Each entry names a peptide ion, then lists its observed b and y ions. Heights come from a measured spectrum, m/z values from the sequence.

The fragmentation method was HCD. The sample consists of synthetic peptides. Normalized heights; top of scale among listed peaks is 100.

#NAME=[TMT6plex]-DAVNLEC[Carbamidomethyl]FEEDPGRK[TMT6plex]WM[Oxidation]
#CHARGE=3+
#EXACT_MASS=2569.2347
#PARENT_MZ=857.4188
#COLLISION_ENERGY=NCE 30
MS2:
(345.20 7) (b1), (416.23 4) (b2), (510.29 100) (y6++), (515.30 7) (b3), (567.80 3) (y7++), (629.35 6) (b4), (632.32 1) (y8++), (742.43 4) (b5)
(871.47 7) (b6), (1019.57 3) (y6), (1031.50 3) (b7), (1178.57 1) (b8), (1307.61 1) (b9), (1436.66 1) (b10), (1551.68 22) (b11)
$$$$

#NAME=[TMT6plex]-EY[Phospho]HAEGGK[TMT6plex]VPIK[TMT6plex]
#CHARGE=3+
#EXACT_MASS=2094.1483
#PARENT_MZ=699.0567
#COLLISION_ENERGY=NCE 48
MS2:
(359.21 51) (b1), (370.15 10) (b3++), (376.28 65) (y1), (489.36 12) (y2), (527.22 2) (b7++), (578.89 4) (y7++), (586.41 100) (y3), (602.24 28) (b2)
(643.42 2) (y8++), (678.93 4) (y9++), (685.48 10) (y4), (705.84 10) (b8++), (739.30 23) (b3), (747.46 4) (y10++), (810.34 10) (b4), (939.38 8) (b5)
(996.40 4) (b6), (1053.42 4) (b7)
$$$$

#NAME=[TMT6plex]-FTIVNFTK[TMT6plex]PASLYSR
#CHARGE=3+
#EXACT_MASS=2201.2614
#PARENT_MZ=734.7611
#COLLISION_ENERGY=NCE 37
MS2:
(175.12 42) (y1), (262.15 8) (y2), (377.24 38) (b1), (397.21 1) (y7++), (425.21 7) (y3), (478.29 39) (b2), (538.30 6) (y4), (575.84 13) (y8++)
(591.37 44) (b3), (625.33 9) (y5), (626.37 16) (y9++), (690.44 34) (b4), (699.90 15) (y10++), (705.43 82) (b8++), (753.96 2) (b9++), (756.92 22) (y11++)
(789.48 10) (b10++), (793.42 100) (y7), (804.48 31) (b5), (806.46 27) (y12++), (832.99 22) (b11++), (863.00 16) (y13++), (889.53 19) (b12++), (913.52 36) (y14++)
(951.55 12) (b6), (971.07 10) (b13++), (1014.58 29) (b14++), (1052.60 10) (b7), (1150.68 11) (y8), (1251.73 16) (y9), (1398.79 6) (y10), (1512.84 12) (y11)
(1611.91 6) (y12)
$$$$

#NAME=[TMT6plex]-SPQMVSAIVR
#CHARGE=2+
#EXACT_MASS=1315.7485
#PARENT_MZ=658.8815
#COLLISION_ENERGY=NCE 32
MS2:
(175.12 54) (y1), (317.20 69) (b1), (500.78 8) (y9++), (542.31 15) (b3), (545.34 8) (y5), (644.41 15) (y6), (673.35 15) (b4), (772.42 15) (b5)
(775.45 15) (y7), (859.45 8) (b6), (930.49 31) (b7), (1000.56 100) (y9), (1043.58 23) (b8), (1142.64 15) (b9)
$$$$

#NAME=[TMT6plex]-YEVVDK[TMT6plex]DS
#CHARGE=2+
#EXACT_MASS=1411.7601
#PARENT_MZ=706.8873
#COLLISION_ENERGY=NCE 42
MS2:
(393.23 43) (b1), (522.28 100) (b2), (578.33 52) (y3), (621.34 54) (b3), (654.37 20) (b7++), (693.36 19) (y4), (720.41 28) (b4), (792.43 21) (y5)
(835.44 51) (b5), (891.50 14) (y6), (1020.54 10) (y7)
$$$$